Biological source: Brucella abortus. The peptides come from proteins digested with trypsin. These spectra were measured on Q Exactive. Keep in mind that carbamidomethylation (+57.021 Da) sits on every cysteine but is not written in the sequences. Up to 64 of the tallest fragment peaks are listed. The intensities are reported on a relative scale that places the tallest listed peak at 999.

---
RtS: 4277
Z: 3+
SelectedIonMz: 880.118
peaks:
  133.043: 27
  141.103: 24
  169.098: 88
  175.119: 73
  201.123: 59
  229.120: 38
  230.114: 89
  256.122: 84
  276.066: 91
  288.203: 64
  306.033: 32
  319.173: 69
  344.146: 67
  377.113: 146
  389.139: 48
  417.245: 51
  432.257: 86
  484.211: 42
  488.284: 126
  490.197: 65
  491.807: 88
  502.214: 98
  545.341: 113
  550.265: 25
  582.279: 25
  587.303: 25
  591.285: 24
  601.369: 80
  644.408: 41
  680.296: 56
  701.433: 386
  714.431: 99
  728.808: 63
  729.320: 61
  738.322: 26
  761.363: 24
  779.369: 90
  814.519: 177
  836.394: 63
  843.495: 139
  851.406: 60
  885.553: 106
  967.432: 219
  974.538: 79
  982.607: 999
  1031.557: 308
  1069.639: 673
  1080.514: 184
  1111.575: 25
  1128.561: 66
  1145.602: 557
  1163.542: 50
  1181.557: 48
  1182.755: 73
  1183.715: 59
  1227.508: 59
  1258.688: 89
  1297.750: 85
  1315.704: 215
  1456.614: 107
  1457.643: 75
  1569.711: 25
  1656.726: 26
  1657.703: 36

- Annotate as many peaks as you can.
  175.119 -> y1 +R | 319.173 -> y3 +GS | 432.257 -> y4 +I | 545.341 -> y5 +I | 644.408 -> y6 +V | 701.433 -> y7 +G | 814.519 -> y8 +I | 885.553 -> y9 +A | 982.607 -> y10 +P | 491.807 -> y10 2+ | 1069.639 -> y11 +S | 1297.750 -> y13 +DI | 230.114 -> b2 +TQ | 680.296 -> b6 | 779.369 -> b7 +V | 836.394 -> b8 +G | 967.432 -> b9 +M | 1080.514 -> b10 +L | 1181.557 -> b11 +T | 591.285 -> b11 2+ | 1456.614 -> b13 +CD | 728.808 -> b13 2+ | 1569.711 -> b14 +I | 1656.726 -> b15 +S | 761.363 -> b7-H2O | 1163.542 -> b11-H2O | 582.279 -> b11-H2O 2+ | 141.103 -> internal PA-CO | 169.098 -> internal PA | 201.123 -> internal IS | 276.066 -> internal CD | 377.113 -> internal TCD | 490.197 -> internal LTCD | 550.265 -> internal PHSEV | 133.043 -> Imm-C(cam)

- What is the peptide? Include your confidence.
  1) TQPHSEVGMLTCDISPAIGVIIGSR [0.99]
Probably mixed in: LDDTGINGMELIAEIR (2+), giving 229.120 -> b2 | 288.203 -> y2 | 344.146 -> b3 | 417.245 -> y3 | 488.284 -> y4 | 502.214 -> b5 | 601.369 -> y5 | 843.495 -> y7 | 974.538 -> y8 | 1031.557 -> y9 | 1145.602 -> y10 | 1258.688 -> y11 | 1315.704 -> y12